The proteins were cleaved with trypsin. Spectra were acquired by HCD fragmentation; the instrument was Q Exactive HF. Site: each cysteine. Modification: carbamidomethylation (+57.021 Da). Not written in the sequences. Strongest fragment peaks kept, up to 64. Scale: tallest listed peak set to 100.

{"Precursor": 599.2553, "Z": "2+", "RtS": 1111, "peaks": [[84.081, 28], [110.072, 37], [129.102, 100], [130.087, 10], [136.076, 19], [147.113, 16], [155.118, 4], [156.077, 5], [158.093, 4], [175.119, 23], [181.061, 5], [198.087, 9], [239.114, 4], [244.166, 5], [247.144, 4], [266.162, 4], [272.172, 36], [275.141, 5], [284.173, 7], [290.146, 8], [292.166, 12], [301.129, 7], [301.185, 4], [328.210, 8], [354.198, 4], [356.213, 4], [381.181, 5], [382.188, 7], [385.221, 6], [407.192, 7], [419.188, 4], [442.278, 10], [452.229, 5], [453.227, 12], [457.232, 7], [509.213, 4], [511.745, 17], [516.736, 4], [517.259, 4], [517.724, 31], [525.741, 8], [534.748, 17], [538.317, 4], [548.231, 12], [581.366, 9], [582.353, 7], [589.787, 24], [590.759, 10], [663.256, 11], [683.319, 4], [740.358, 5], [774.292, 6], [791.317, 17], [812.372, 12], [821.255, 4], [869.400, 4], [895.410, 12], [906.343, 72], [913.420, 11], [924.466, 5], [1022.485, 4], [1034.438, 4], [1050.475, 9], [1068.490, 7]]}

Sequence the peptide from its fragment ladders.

The precursor at m/z 599.2553, charge 2+, has a neutral mass of 1196.496 Da.

The y ladder begins at 19.018 (water plus a proton) and is read from the C-terminus:
y1 175.119: +156.101 = R
y2 290.146: +115.027 = D
y3 419.188: +129.042 = E
y4 548.231: +129.043 = E
y5 663.256: +115.025 = D
y6 791.317: +128.061 = Q
y7 906.343: +115.026 = D
y8 1034.438: +128.095 = K
How far from the last y ion to MH+? 163.07 = Y

Stepping through the b ions from the N-terminus, beginning from a proton (1.007):
b2 292.166: +291.159 = a gap that fits K + Y (order open)
b3 407.192: +115.026 = D

Sequence matched: YKDQDEEDR (theoretical mass 1196.495 Da).

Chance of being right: 0.99
Labelled peaks: 84.08 = imm(K-17); 136.08 = imm(Y); 158.09 = y_1-17; 175.12 = y_1; 275.14 = b_2-17; 290.15 = y_2; 292.17 = b_2; 407.19 = b_3; 419.19 = y_3; 509.21 = y_8-17^2+; 517.72 = y_8^2+; 548.23 = y_4; 663.26 = y_5; 774.29 = y_6-17; 791.32 = y_6; 906.34 = y_7; 1034.44 = y_8